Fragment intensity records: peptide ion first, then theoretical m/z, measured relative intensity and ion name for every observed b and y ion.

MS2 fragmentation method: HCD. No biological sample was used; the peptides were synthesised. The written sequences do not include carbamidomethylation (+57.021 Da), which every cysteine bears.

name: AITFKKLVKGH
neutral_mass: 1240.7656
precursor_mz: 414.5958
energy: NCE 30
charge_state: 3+
mz_array: [156.077, 185.128, 213.098, 341.193, 405.271, 440.262, 478.806, 529.329, 553.346, 585.872, 681.441, 809.536]
intensity_array: [270, 210, 220, 150, 240, 140, 210, 1000, 180, 90, 220, 120]
ann: ["y1+", "b2+", "y2+", "y3+", "y7++", "y4+", "y8++", "y9++", "y5+", "y10++", "y6+", "y7+"]

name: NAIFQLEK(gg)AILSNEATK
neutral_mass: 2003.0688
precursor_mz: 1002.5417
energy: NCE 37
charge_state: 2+
mz_array: [147.113, 186.087, 248.160, 299.171, 319.198, 446.240, 448.240, 562.283, 574.298, 649.315, 687.382, 762.399, 875.483, 946.520, 1188.658, 1317.701, 1430.785, 1558.844, 1705.912]
intensity_array: [80, 810, 150, 1000, 140, 90, 120, 170, 70, 500, 40, 500, 320, 460, 190, 160, 140, 50, 40]
ann: ["y1+", "b2+", "y2+", "b3+", "y3+", "b4+", "y4+", "y5+", "b5+", "y6+", "b6+", "y7+", "y8+", "y9+", "y10+", "y11+", "y12+", "y13+", "y14+"]

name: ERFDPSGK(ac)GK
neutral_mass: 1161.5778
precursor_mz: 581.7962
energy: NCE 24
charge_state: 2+
mz_array: [147.113, 204.134, 286.151, 374.240, 431.261, 480.233, 517.275, 548.246, 615.346, 732.331, 789.353, 877.441, 959.458, 1016.480]
intensity_array: [50, 150, 30, 20, 30, 10, 350, 1000, 1000, 40, 30, 40, 160, 100]
ann: ["y1+", "y2+", "b2+", "y3+", "y4+", "b8++", "y9++", "b4+", "y6+", "b6+", "b7+", "y8+", "b8+", "b9+"]

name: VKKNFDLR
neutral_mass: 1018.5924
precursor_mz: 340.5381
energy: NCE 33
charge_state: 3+
mz_array: [175.119, 228.171, 288.203, 396.722, 403.230, 460.769, 550.298, 664.341, 792.436]
intensity_array: [390, 10, 1000, 30, 120, 60, 90, 450, 240]
ann: ["y1+", "b2+", "y2+", "y6++", "y3+", "y7++", "y4+", "y5+", "y6+"]

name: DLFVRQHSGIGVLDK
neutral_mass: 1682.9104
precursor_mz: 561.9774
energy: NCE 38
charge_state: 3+
mz_array: [147.113, 229.118, 262.140, 375.224, 376.187, 448.741, 463.259, 474.292, 492.257, 520.767, 531.314, 577.309, 605.339, 605.820, 631.356, 644.398, 654.873, 655.354, 701.419, 728.407, 759.415, 788.451, 896.474, 925.510, 983.506, 1040.527, 1309.701]
intensity_array: [824, 618, 1000, 559, 147, 147, 206, 88, 382, 500, 412, 118, 88, 588, 206, 88, 147, 177, 147, 265, 235, 177, 88, 59, 29, 59, 59]
ann: ["y1+", "b2+", "y2+", "y3+", "b3+", "b7++", "y9++", "y4+", "b8++", "b9++", "y5+", "b10++", "y11++", "b11++", "b5+", "y6+", "y12++", "b12++", "y7+", "y13++", "b6+", "y8+", "b7+", "y9+", "b8+", "b9+", "b12+"]

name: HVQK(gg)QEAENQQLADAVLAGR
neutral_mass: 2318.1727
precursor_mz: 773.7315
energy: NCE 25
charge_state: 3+
mz_array: [232.140, 237.135, 303.178, 365.193, 416.262, 432.720, 468.238, 507.291, 515.330, 532.760, 571.320, 586.367, 589.781, 607.331, 628.341, 653.810, 701.394, 717.840, 728.381, 735.390, 772.431, 774.382, 809.900, 864.432, 867.414, 885.515, 902.932, 935.469, 952.466, 978.001, 1009.008, 1013.574, 1042.030, 1044.527, 1064.512, 1141.632, 1178.555, 1255.675, 1306.613, 1384.718]
intensity_array: [60, 90, 100, 50, 140, 10, 20, 20, 90, 50, 20, 120, 70, 20, 30, 210, 260, 230, 20, 40, 630, 1000, 80, 40, 50, 390, 50, 60, 50, 10, 30, 210, 40, 20, 90, 40, 40, 40, 30, 10]
ann: ["y2+", "b2+", "y3+", "b3+", "y4+", "b6++", "b7++", "y10++", "y5+", "b8++", "y11++", "y6+", "b9++", "b4+", "y12++", "b10++", "y7+", "b11++", "y14++", "b5+", "y8+", "b12++", "b13++", "b6+", "b14++", "y9+", "b15++", "b7+", "b16++", "y17++", "b17++", "y10+", "y18++", "b18++", "b8+", "y11+", "b9+", "y12+", "b10+", "y13+"]

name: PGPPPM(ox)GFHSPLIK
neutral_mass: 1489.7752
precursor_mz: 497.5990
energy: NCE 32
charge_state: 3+
mz_array: [147.113, 155.081, 252.134, 260.197, 347.716, 349.187, 373.281, 446.240, 467.716, 470.334, 511.232, 523.279, 557.366, 559.758, 571.805, 616.300, 620.331, 668.858, 694.425, 697.368, 797.365, 841.493, 898.515, 1045.550, 1142.603, 1239.655]
intensity_array: [350, 820, 160, 150, 90, 190, 20, 400, 80, 220, 90, 30, 160, 50, 420, 120, 1000, 320, 130, 230, 20, 20, 90, 20, 230, 250]
ann: ["y1+", "b2+", "b3+", "y2+", "y6++", "b4+", "y3+", "b5+", "b9++", "y4+", "b10++", "y9++", "y5+", "b11++", "y10++", "b12++", "y11++", "y12++", "y6+", "y13++", "b8+", "y7+", "y8+", "y9+", "y10+", "y11+"]

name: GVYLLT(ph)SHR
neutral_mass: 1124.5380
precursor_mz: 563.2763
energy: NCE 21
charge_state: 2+
mz_array: [157.097, 175.119, 312.178, 320.160, 399.210, 403.700, 433.245, 485.231, 534.766, 546.329, 580.224, 693.308, 806.392, 951.434, 969.455]
intensity_array: [70, 70, 60, 410, 150, 90, 240, 1000, 30, 120, 230, 360, 290, 30, 210]
ann: ["b2+", "y1+", "y2+", "b3+", "y3+", "y6++", "b4+", "y7++", "y8++", "b5+", "y4+", "y5+", "y6+", "b8+", "y7+"]

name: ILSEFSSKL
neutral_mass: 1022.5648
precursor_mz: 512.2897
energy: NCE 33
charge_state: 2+
mz_array: [132.102, 227.175, 260.197, 314.207, 347.229, 434.261, 446.742, 581.329, 710.372, 797.404, 892.477, 910.488]
intensity_array: [10, 280, 160, 30, 120, 160, 20, 240, 90, 1000, 60, 270]
ann: ["y1+", "b2+", "y2+", "b3+", "y3+", "y4+", "b8++", "y5+", "y6+", "y7+", "b8+", "y8+"]